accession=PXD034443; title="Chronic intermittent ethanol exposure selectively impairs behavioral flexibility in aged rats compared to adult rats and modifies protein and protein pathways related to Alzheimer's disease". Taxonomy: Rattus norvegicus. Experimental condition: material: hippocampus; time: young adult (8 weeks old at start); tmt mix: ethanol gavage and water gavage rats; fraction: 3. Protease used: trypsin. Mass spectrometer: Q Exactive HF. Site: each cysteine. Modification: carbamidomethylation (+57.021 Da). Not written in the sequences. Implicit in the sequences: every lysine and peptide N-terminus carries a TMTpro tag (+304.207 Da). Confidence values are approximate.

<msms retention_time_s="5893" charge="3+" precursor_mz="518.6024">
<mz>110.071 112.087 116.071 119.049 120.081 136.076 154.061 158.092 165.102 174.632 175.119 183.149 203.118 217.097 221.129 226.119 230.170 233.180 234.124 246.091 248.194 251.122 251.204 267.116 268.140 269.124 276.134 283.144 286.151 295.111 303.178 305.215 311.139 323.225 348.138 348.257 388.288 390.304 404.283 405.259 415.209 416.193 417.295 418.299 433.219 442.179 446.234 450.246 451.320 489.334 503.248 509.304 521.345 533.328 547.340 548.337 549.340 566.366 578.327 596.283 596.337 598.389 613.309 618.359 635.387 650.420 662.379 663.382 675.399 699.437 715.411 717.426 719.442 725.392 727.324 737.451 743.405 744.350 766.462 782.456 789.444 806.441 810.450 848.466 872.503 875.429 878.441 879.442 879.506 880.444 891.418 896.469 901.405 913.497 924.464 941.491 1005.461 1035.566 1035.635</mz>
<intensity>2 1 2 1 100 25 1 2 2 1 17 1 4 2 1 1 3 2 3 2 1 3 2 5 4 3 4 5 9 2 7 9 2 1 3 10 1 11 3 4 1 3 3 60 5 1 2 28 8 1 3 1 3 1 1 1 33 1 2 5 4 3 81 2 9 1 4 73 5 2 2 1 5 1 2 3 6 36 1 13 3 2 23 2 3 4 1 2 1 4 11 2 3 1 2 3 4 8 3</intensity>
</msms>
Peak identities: immonium R-NH3 (112.09), immonium F (120.08), immonium Y (136.08), y1-NH3 (158.09), y1 (175.12), int(MN) (246.09), int(MY-CO) (267.12), int(FQ) (276.13), int(YF-CO) (283.14), y2-NH3 (286.15), int(MY) (295.11), y2 (303.18), cleaved tag (305.22), int(YF) (311.14), a1 (390.30), b1 (418.30), y3-NH3 (433.22), int(FMY) (442.18), y3 (450.25), a2 (521.35), b2 (549.34), y4-NH3 (596.28), y4 (613.31), a3 (635.39), b3 (663.38), y5-NH3 (727.32), y5 (744.35), a4 (782.46), b4 (810.45), y6 (891.42), a5 (913.50), b5-NH3 (924.46), b5 (941.49), y7 (1005.46)
Match: LMNFMYFQR, confident
Molecular formula: C66[13C]7H109N15[15N]2O16S2
Backbone bonds with an ion: 8 of 8
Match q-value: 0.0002
Measured neutral mass: 1552.785 Da